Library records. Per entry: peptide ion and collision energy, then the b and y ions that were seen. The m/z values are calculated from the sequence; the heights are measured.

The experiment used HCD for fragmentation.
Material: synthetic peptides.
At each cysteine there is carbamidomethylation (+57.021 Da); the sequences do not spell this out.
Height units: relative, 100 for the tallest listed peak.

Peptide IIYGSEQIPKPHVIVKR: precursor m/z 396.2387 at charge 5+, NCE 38
    mass:175.119, y:70, ann:y1
    mass:227.175, y:24, ann:b2
    mass:303.214, y:13, ann:y2
    mass:307.721, y:4, ann:y5++
    mass:376.250, y:65, ann:y6++
    mass:390.239, y:4, ann:b3
    mass:396.264, y:8, ann:y10+++
    mass:402.282, y:43, ann:y3
    mass:424.777, y:88, ann:y7++
    mass:447.260, y:11, ann:b4
    mass:488.824, y:12, ann:y8++
    mass:515.366, y:89, ann:y4
    mass:537.351, y:15, ann:y9++
    mass:614.435, y:80, ann:y5
    mass:751.494, y:22, ann:y6
    mass:848.547, y:100, ann:y7
    mass:976.641, y:5, ann:y8
    mass:1073.694, y:20, ann:y9

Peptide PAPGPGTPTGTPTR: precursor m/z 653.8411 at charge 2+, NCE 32
    mass:169.097, y:12, ann:b2
    mass:175.119, y:7, ann:y1
    mass:323.171, y:6, ann:b4
    mass:365.198, y:4, ann:y7++
    mass:420.224, y:4, ann:b5
    mass:492.759, y:20, ann:y10++
    mass:521.270, y:8, ann:y11++
    mass:569.796, y:100, ann:y12++
    mass:605.315, y:18, ann:y13++
    mass:729.389, y:38, ann:y7
    mass:984.511, y:10, ann:y10
    mass:1041.532, y:13, ann:y11
    mass:1138.585, y:12, ann:y12

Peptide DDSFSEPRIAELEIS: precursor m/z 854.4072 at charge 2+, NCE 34
    mass:106.050, y:19, ann:y1
    mass:219.134, y:82, ann:y2
    mass:231.061, y:60, ann:b2
    mass:318.093, y:67, ann:b3
    mass:348.177, y:3, ann:y3
    mass:465.162, y:7, ann:b4
    mass:552.194, y:9, ann:b5
    mass:559.759, y:4, ann:b10++
    mass:624.281, y:17, ann:b11++
    mass:680.823, y:9, ann:b12++
    mass:681.236, y:5, ann:b6
    mass:745.344, y:3, ann:b13++
    mass:934.390, y:12, ann:b8
    mass:1027.578, y:76, ann:y9
    mass:1047.474, y:7, ann:b9
    mass:1118.511, y:22, ann:b10
    mass:1156.621, y:11, ann:y10
    mass:1243.653, y:22, ann:y11
    mass:1247.554, y:100, ann:b11
    mass:1360.638, y:26, ann:b12
    mass:1390.721, y:2, ann:y12
    mass:1489.681, y:35, ann:b13

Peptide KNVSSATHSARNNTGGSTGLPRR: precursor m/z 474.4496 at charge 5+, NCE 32
    mass:175.119, y:23, ann:y1
    mass:214.640, y:7, ann:y3++
    mass:243.145, y:2, ann:b2
    mass:350.217, y:4, ann:y6++
    mass:413.214, y:3, ann:b8++
    mass:422.243, y:7, ann:y8++
    mass:428.273, y:7, ann:y3
    mass:450.754, y:18, ann:y9++
    mass:486.262, y:20, ann:y14+++
    mass:490.247, y:3, ann:b14+++
    mass:501.278, y:7, ann:y10++
    mass:515.273, y:100, ann:y15+++
    mass:516.278, y:9, ann:b5
    mass:528.261, y:4, ann:b16+++
    mass:558.299, y:6, ann:y11++
    mass:560.959, y:57, ann:y16+++
    mass:587.315, y:6, ann:b6
    mass:594.642, y:22, ann:y17+++
    mass:615.321, y:5, ann:y12++
    mass:618.321, y:16, ann:y18+++
    mass:647.332, y:44, ann:y19+++
    mass:647.656, y:28, ann:b20+++
    mass:676.342, y:98, ann:y20+++
    mass:680.007, y:8, ann:b21+++
    mass:688.362, y:6, ann:b7
    mass:772.406, y:5, ann:y15++

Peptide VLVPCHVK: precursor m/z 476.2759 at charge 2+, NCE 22
    mass:147.113, y:2, ann:y1
    mass:213.160, y:68, ann:b2
    mass:246.181, y:1, ann:y2
    mass:312.228, y:19, ann:b3
    mass:320.665, y:9, ann:y5++
    mass:370.200, y:30, ann:y6++
    mass:426.742, y:4, ann:y7++
    mass:543.271, y:1, ann:y4
    mass:640.324, y:100, ann:y5
    mass:739.392, y:40, ann:y6
    mass:805.439, y:1, ann:b7
    mass:852.476, y:4, ann:y7

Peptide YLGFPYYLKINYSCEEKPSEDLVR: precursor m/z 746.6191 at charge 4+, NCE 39
    mass:175.119, y:34, ann:y1
    mass:274.187, y:4, ann:y2
    mass:277.155, y:34, ann:b2
    mass:334.176, y:27, ann:b3
    mass:387.271, y:32, ann:y3
    mass:408.217, y:4, ann:y7++
    mass:472.264, y:3, ann:y8++
    mass:502.298, y:13, ann:y4
    mass:601.307, y:2, ann:y10++
    mass:631.341, y:3, ann:y5
    mass:718.373, y:14, ann:y6
    mass:724.838, y:3, ann:y12++
    mass:741.361, y:2, ann:b6
    mass:748.372, y:2, ann:y18+++
    mass:806.370, y:4, ann:y13++
    mass:815.426, y:100, ann:y7
    mass:863.391, y:6, ann:y14++
    mass:904.424, y:3, ann:b7
    mass:919.933, y:4, ann:y15++
    mass:943.521, y:16, ann:y8
    mass:983.981, y:9, ann:y16++
    mass:1040.523, y:3, ann:y17++
    mass:1072.563, y:11, ann:y9
    mass:1201.606, y:8, ann:y10
    mass:1241.585, y:2, ann:b20++
    mass:1361.637, y:7, ann:y11
    mass:1611.732, y:2, ann:y13

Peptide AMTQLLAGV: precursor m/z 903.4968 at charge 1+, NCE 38
    mass:118.086, y:7, ann:y1
    mass:175.108, y:13, ann:y2
    mass:203.085, y:100, ann:b2
    mass:246.145, y:9, ann:y3
    mass:304.133, y:47, ann:b3
    mass:432.191, y:32, ann:b4
    mass:545.275, y:25, ann:b5

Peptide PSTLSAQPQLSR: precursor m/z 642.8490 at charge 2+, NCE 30
    mass:175.119, y:16, ann:y1
    mass:185.092, y:37, ann:b2
    mass:262.151, y:10, ann:y2
    mass:286.140, y:36, ann:b3
    mass:399.224, y:13, ann:b4
    mass:486.256, y:9, ann:b5
    mass:600.346, y:87, ann:y5
    mass:685.352, y:16, ann:b7
    mass:728.405, y:28, ann:y6
    mass:799.442, y:44, ann:y7
    mass:886.474, y:100, ann:y8
    mass:999.558, y:22, ann:y9
    mass:1100.606, y:35, ann:y10
    mass:1187.638, y:22, ann:y11